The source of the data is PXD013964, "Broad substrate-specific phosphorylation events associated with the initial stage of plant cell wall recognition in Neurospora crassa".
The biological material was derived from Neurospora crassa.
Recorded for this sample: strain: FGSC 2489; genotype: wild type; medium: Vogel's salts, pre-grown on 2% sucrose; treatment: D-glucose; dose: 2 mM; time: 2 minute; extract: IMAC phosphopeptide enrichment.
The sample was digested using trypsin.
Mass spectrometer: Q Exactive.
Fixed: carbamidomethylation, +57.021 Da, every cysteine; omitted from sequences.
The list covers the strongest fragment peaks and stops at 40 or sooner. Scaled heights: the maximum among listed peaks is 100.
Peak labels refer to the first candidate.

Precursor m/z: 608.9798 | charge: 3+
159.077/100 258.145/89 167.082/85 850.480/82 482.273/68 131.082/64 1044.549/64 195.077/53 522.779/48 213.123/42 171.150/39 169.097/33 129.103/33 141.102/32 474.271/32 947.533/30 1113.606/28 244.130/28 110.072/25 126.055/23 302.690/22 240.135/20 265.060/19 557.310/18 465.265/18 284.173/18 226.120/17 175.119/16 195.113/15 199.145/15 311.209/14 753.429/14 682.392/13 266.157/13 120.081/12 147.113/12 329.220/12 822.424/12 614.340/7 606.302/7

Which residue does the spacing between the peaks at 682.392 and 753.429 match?
Gap of 71.037 observed, consistent with residue mass 71.037 for alanine (A).

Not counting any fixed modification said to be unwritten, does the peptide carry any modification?
Yes. To be listed: phosphorylation on S9.

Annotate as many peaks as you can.
110.072 H immonium, 129.103 y1-H2O, 131.082 a2, 141.102 int. PA-CO, 147.113 y1, 159.077 b2, 169.097 int. PA, 171.150 int. VV-CO, 195.113 int. PP, 199.145 int. VV, 226.120 int. VGS-H2O, 240.135 b3-H2O, 244.130 int. VGS, 258.145 b3, 265.060 int. PS[+79.9663], 284.173 y2, 465.265 y9-H2O++, 474.271 y9++, 482.273 y4, 557.310 y11-H3PO4++, 606.302 y11++, 682.392 y6, 753.429 y7, 850.480 y8, 947.533 y9, 1113.606 y11-H3PO4

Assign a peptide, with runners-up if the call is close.
SAVVGSLPS[+79.9663]PPASLPTHK
Estimated probability: 99%
Other contenders: nothing close

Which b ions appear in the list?
b2 and b3.

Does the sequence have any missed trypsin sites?
Count: 0.

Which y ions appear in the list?
y1, y2, y4, y6, y7, y8, y9 and y11.